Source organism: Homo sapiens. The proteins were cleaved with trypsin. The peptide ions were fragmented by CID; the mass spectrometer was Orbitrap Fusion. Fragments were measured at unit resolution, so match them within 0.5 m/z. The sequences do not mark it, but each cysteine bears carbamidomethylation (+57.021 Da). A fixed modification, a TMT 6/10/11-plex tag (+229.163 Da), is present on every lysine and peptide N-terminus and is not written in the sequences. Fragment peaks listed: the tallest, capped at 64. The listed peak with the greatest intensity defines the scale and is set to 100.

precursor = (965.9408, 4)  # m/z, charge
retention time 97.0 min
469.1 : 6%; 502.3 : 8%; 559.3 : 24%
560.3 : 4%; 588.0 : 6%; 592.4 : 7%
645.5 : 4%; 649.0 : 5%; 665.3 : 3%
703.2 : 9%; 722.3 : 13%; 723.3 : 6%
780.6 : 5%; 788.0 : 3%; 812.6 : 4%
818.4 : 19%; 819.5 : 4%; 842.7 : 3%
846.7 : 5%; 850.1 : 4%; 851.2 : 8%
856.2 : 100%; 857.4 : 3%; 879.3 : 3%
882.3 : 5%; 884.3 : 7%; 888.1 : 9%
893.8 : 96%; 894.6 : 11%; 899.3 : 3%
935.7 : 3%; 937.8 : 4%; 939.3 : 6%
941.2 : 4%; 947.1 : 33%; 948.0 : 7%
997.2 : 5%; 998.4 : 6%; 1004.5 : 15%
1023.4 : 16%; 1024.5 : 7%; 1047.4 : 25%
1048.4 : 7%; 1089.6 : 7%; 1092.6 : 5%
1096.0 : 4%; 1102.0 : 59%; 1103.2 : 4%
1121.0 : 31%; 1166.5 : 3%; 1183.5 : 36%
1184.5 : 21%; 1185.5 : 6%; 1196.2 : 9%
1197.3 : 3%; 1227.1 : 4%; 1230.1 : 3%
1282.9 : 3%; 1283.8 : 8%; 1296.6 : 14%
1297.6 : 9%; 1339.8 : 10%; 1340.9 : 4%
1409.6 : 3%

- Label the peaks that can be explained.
  y4+ (502.3), y5+ (559.3), y5+ isotope (560.3), b5++ (645.5), b6++ (703.2), y6+ (722.3), y6+ isotope (723.3), b16+++ (818.4), y7+ (851.2), b17+++ (856.2), b18+++ (893.8), b19+++ (947.1), b21+++ (1004.5), y9+ (1023.4), y9+ isotope (1024.5), b22+++ (1047.4), b14++ (1089.6), b24+++ (1121.0), y10+ (1183.5), y10+ isotope (1184.5), b26+++ (1196.2), y11+ (1296.6), y11+ isotope (1297.6), b18++ (1339.8), y12+ (1409.6)

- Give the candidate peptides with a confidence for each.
  - KDKDDDGGEDDDANCNLICGDEYGPETR, 0.99